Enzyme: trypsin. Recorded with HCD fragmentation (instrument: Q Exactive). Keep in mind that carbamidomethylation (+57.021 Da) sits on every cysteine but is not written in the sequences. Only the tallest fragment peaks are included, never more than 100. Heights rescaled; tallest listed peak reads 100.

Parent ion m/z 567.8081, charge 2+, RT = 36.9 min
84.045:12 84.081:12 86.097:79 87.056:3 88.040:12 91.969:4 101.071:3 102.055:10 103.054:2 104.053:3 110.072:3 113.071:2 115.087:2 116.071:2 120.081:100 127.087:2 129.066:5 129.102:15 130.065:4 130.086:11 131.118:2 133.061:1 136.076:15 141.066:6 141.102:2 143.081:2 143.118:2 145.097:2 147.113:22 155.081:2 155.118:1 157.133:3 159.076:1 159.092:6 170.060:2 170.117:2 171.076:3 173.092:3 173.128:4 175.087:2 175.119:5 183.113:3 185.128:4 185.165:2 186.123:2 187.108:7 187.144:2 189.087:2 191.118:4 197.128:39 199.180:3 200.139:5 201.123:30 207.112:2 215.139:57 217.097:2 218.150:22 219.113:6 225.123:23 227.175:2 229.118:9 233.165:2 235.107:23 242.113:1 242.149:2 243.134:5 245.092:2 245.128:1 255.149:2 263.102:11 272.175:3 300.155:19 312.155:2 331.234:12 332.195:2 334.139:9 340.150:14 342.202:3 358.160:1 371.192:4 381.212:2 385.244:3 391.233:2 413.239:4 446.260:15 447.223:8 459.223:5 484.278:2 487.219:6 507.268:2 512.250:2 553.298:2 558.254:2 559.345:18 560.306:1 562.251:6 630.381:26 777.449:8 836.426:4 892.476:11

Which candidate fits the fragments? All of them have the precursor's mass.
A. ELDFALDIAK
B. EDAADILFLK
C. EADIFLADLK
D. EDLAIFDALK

A
b and y ion matches: 10 for A, 1 for B, 3 for C and 5 for D.

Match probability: 99%
Ion assignments: 120.081 immonium F, 86.097 immonium L/I, 215.139 a2, 201.123 y2-NH3, 630.381 y6, 235.107 internal DF-CO, 225.123 b2-H2O, 218.150 y2, 147.113 y1, 300.155 internal ALD, 559.345 y5, 129.102 y1-H2O, 446.260 y4, 340.150 b3-H2O, 88.040 immonium D, 84.045 immonium E-H2O, 331.234 y3, 84.081 immonium K-NH3, 263.102 internal DF, 130.086 y1-NH3, 892.476 y8, 102.055 a1, 229.118 internal LD, 334.139 internal DFA, 777.449 y7, 447.223 internal LDFA, 487.219 b4-H2O, 219.113 internal FA, 243.134 b2, 200.139 y2-H2O, 185.128 internal AL, 413.239 internal ALDI, 191.118 internal FA-CO, 157.133 internal AL-CO, 342.202 internal LDI, 558.254 b5-H2O, 332.195 internal FAL, 358.160 b3